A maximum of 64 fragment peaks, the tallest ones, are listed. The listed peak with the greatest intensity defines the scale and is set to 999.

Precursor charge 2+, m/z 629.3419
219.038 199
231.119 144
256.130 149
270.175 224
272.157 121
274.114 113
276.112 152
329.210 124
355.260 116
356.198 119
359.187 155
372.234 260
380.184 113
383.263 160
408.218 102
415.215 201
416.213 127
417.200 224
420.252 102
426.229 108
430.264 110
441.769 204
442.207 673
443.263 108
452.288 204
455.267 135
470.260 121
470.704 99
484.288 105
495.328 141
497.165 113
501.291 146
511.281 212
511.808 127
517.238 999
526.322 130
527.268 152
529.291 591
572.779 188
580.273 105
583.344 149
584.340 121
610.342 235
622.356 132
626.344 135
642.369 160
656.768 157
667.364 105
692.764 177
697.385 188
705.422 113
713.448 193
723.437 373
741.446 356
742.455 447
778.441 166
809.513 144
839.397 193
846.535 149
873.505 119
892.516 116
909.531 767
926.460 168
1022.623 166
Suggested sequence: VIGLSSALPAIC[+57.0215]G (likely, 75%); else something else (unlikely, 25%)
Fragment ions: y5 = 517.24, b10 = 909.53, int PAIC[+57.0215] = 442.21, b8-H2O = 723.44, b8 = 741.45, b7-H2O = 610.34, b3 = 270.18, b5-H2O = 452.29, a8 = 713.45, b11 = 1022.62, b4 = 383.26, int LSSA = 359.19, int SAL = 272.16

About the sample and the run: Digestion: trypsin.